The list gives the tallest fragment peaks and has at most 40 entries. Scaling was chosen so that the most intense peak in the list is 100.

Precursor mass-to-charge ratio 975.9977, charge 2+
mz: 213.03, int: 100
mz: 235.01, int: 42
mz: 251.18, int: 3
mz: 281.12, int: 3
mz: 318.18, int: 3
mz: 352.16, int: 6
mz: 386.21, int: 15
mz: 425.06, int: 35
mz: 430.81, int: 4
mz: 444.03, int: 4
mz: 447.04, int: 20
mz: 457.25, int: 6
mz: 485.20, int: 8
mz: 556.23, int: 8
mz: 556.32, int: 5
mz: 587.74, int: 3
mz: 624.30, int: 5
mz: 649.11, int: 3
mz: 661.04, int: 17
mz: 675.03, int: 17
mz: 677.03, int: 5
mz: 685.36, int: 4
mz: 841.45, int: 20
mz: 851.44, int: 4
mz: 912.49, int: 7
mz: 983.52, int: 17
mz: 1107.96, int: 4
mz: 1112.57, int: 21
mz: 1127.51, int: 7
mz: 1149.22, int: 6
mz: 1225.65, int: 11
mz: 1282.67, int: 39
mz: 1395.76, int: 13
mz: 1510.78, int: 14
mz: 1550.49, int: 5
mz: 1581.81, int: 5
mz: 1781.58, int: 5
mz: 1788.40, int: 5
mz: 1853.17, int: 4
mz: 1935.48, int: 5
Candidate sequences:
* APNSADLGLEAAGVEVAPNR (99%)
PTMs: none
Theoretical neutral mass: 1949.9807 Da
Backbone bonds with an ion: 13 of 19
Order not fixed by the main ion series: A1-S4, G13-V14, P18-R20
Explained peaks: y13 1282.67; y11 1112.57; y8 841.45; y10 983.52; y3 386.21; y15 1510.78; y14 1395.76; y12 1225.65; b6 556.23; internal PNSAD 485.20; y9 912.49; b4-H2O 352.16; y4 457.25; y16 1581.81; y5 556.32; y6 685.36

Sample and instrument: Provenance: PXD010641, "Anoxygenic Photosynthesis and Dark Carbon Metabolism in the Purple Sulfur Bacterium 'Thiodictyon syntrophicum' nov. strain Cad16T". The sample originates from Candidatus Thiodictyon syntrophicum str. Cad16. Recorded for this sample: strain: Cad16T; genome: GCA_002813775.1; material: cells from in situ dialysis bag culture; medium: autotrophic Pfennig's medium II; setting: Lake Cadagno chemocline, in situ. Digested with trypsin. Spectra from Q Exactive, fragmentation method HCD.